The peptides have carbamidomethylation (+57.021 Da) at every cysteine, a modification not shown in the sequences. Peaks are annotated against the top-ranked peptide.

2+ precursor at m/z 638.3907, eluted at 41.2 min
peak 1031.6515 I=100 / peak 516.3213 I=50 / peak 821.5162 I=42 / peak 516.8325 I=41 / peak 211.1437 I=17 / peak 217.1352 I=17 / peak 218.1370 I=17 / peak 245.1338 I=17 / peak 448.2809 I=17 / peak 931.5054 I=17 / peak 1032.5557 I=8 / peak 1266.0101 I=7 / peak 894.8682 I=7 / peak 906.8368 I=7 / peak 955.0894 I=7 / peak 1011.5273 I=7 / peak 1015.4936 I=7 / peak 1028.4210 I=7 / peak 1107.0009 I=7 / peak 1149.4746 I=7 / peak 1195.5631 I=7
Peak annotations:
- 448.2809: y4
- 821.5162: y7
- 1031.6515: y9
- 516.3213: y9^2
- 245.1338: b2
- 217.1352: a2
- 211.1437: internal LP
Putative peptide: MLPLLLFSLTK
ID confidence: 90%
Modified residues: none | Calculated mass: 1274.7672 Da | Mass error: -0.3 ppm | Bond coverage: 3 of 10 | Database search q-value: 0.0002 | Neutral mass: 1274.767 Da | Order not shown by the fragments: M1-L2, P3-L4, L5-F7, S8-K11

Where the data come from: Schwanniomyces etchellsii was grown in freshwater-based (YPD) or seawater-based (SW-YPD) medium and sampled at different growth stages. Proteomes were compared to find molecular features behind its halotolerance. Sample conditions: organism: Schwanniomyces etchellsii; strain: CECT 11406; material: yeast cells. The sample was digested using trypsin. Instrument = TripleTOF 6600+.